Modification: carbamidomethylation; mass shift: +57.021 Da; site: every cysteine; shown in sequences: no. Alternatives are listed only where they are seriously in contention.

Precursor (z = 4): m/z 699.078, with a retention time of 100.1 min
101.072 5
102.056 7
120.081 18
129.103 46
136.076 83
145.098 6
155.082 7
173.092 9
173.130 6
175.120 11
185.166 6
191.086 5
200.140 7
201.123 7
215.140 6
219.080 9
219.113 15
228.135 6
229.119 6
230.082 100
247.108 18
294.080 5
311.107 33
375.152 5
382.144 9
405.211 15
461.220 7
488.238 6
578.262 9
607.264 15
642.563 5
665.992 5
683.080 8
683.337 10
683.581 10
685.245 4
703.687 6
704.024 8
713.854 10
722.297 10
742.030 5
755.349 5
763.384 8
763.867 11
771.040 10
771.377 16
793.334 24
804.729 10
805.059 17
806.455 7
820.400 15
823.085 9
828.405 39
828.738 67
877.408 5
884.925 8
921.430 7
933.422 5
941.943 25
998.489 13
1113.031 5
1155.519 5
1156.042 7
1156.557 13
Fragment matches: 101.07 [imm Q] | 102.06 [imm E] | 120.08 [imm F] | 136.08 [imm Y] | 145.10 [int(AT-CO)] | 155.08 [int(AT-H2O)] | 173.09 [int(AT)] | 175.12 [y_1+] | 191.09 [int(M(ox)A-CO)] | 200.14 [int(KA)] | 201.12 [int(DL-CO)] | 219.08 [int(M(ox)A)] | 228.14 [int(LN)] | 229.12 [int(DL)] | 247.11 [b_2-CH4SO+] | 311.11 [b_2+] | 375.15 [int(ATSD)] | 382.14 [b_3+] | 405.21 [y_3+] | 461.22 [y_8++] | 578.26 [y_10++] | 607.26 [y_5+] | 665.99 [y_17+++] | 683.08 [parent-CH4SO++++] | 683.34 [parent-CH4SO++++ iso1] | 685.25 [b_6+] | 703.69 [y_18+++] | 704.02 [y_18+++ iso1] | 722.30 [y_6+] | 742.03 [y_19+++] | 755.35 [y_13-NH3++] | 763.87 [y_13++] | 771.04 [y_20+++] | 771.38 [y_20+++ iso1] | 793.33 [y_7+] | 804.73 [y_21+++] | 805.06 [y_21+++ iso1] | 820.40 [y_14++] | 828.41 [y_22+++] | 828.74 [y_22+++ iso1] | 877.41 [y_23+++] | 884.93 [y_15++] | 921.43 [y_8+] | 933.42 [y_16-NH3++] | 941.94 [y_16++] | 998.49 [y_17++] | 1155.52 [y_10+] | 1156.04 [y_20++]
Proposed sequence: YM(ox)ATSDLLNELQKDSFKADSDTER
Estimated probability: 99%
Not ruled out: nothing close
PTMs: oxidation on M2 | Elemental formula: C117H185N31O46S | Intensity explained: 71% | Bonds covered: 18 of 23 | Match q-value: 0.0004 | Order not fixed by the main ion series: Q12-D14, S15-F16, S20-D21, T22-E23

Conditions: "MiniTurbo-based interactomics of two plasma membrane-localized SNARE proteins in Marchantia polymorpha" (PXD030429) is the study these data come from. Sample species: Marchantia polymorpha. Protein digestion was performed with trypsin. Instrument and fragmentation method: Q Exactive, HCD.